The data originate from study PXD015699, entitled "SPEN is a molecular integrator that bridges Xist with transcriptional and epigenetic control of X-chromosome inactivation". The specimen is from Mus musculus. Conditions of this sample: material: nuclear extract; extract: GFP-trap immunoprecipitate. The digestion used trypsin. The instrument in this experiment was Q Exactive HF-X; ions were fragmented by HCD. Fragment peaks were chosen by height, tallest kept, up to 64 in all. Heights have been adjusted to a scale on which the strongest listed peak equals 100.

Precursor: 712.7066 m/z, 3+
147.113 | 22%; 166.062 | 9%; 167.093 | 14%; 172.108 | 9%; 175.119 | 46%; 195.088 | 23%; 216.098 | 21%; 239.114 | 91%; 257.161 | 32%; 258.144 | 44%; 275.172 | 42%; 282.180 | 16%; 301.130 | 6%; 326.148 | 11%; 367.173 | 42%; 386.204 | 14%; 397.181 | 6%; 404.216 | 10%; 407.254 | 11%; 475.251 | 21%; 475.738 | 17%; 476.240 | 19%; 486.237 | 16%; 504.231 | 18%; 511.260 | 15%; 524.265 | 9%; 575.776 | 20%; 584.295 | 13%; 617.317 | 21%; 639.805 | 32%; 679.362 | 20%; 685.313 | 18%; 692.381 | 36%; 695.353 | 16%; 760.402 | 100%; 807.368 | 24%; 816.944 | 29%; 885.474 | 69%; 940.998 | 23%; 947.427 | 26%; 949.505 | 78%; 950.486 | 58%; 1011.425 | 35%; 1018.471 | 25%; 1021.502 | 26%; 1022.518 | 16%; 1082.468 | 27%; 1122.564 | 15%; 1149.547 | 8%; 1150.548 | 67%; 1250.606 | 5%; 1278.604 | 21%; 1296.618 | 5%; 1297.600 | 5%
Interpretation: THQHIPYRENKNLTGTAR (confidence 90%)
Modified residues: none
Molecular formula: C91H146N32O28
Calculated monoisotopic mass: 2135.0984 Da
Mass error: -0.2 ppm
Backbone bonds with an ion: 5 of 17
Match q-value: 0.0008
Residues the ladder does not order: T1-H2, P6-A17
What each peak is: y(1) at 175.119; y(13)(2+) at 760.402; y(14)(2+) at 816.944; y(15)(2+) at 885.474; y(16)(2+) at 949.505; b(2) at 239.114; b(3) at 367.173; b(4) at 504.231; b(5) at 617.317; y(16)-NH3(2+) at 940.998; a(4) at 476.240; int(NLTG) at 386.204
Probable second peptide in the scan: RLHGLDEEAEQK, charge 2, m/z 712.86; its peaks: y(1) at 147.113; y(2) at 275.172; y(3) at 404.216; b(3) at 407.254; y(4) at 475.251; b(6) at 692.381; y(9) at 1018.471; b(9) at 1021.502; b(10) at 1150.548; b(11) at 1278.604